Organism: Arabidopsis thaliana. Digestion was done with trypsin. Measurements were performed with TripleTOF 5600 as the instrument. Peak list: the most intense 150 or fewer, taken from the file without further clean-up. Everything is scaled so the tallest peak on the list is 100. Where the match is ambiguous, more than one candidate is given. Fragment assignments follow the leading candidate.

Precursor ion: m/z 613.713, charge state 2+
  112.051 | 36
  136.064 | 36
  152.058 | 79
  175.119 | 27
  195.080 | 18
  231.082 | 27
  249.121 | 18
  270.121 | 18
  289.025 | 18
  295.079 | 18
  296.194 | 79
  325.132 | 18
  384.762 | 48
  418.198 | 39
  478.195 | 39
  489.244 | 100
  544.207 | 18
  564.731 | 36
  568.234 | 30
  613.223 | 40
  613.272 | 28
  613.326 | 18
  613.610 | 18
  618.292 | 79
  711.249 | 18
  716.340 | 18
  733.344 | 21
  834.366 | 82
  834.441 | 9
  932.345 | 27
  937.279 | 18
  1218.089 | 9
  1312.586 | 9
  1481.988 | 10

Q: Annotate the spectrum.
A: 175.119 y_1; 231.082 b_2-CH4SO; 295.079 b_2; 418.198 y_3; 489.244 y_4; 564.731 precursor-H3PO4++; 618.292 y_5; 711.249 b_6-H3PO4; 834.366 y_7-H3PO4; 932.345 y_7; 937.279 b_7

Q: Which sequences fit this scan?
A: M(+15.99)M(+15.99)S(+79.97)FEAQDR 0.99

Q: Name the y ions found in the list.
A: y1, y3, y4, y5 and y7.

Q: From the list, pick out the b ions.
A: b2 and b7.

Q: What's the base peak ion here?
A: mz=489.244; ion=y_4; description=the last 4 residues (AQDR), charge 1+

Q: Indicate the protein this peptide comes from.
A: GYF domain-containing protein (At1g24300, F4I983), residues 1309 to 1317; it is shared, with other genes numbering 4.